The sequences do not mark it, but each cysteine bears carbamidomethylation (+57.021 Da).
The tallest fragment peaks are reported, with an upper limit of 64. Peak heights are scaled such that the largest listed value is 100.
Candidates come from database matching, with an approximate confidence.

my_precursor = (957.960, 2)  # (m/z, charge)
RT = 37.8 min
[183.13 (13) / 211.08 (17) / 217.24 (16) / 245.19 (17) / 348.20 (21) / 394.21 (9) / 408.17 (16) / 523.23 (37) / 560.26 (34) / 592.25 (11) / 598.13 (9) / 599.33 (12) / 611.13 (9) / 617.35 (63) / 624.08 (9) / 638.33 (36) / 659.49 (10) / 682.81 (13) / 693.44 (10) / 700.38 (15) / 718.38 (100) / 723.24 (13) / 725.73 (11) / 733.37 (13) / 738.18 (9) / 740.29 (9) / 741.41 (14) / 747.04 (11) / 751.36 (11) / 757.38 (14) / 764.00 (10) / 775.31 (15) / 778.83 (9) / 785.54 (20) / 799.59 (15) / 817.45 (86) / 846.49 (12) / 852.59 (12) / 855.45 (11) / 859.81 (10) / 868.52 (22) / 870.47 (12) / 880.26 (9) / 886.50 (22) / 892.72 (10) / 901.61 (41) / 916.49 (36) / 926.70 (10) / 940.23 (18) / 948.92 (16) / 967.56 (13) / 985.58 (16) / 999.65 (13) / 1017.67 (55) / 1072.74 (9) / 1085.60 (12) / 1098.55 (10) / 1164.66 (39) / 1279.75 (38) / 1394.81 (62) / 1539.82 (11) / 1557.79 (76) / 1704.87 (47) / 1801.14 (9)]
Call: IPFYDDFTVVTGPN(+0.98)GSGK
Probability correct: 95%
Theoretical neutral mass: 1913.9047 Da; Backbone bonds with an ion: 13 of 17; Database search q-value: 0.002; Measured neutral mass: 1913.905 Da; Order not fixed by the main ion series: P13-N14, G15-K18
Explained peaks: y4 = 348.20, y6 = 560.26, y7 = 617.35, y8 = 718.38, y9 = 817.45, y10 = 916.49, y11 = 1017.67, y12 = 1164.66, y13 = 1279.75, y14 = 1394.81, y15 = 1557.79, y16 = 1704.87, y17²⁺ = 901.61, b2 = 211.08, b6 = 751.36, b9 = 1098.55, y7-H2O = 599.33, y8-H2O = 700.38, b6-H2O = 733.37, a2 = 183.13, a7 = 870.47, b8 or y11-H2O = 999.65, a14 or y15-H2O = 1539.82, prec-H2O²⁺ = 948.92

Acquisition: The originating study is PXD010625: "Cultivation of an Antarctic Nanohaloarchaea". Sample details: run type: fraction series; organism: Candidatus Nanohaloarchaeum antarcticus with Halorubrum lacusprofundi (enrichment co-culture); material: cells (whole cell protein extract); extract: SDS-PAGE gel slice, in-gel trypsin digest; fraction: gel slice 175-315 kDa. Peptides were produced with trypsin as the protease. What were the spectra measured on? Orbitrap Fusion Lumos. Fragment tolerance: 0.5 m/z.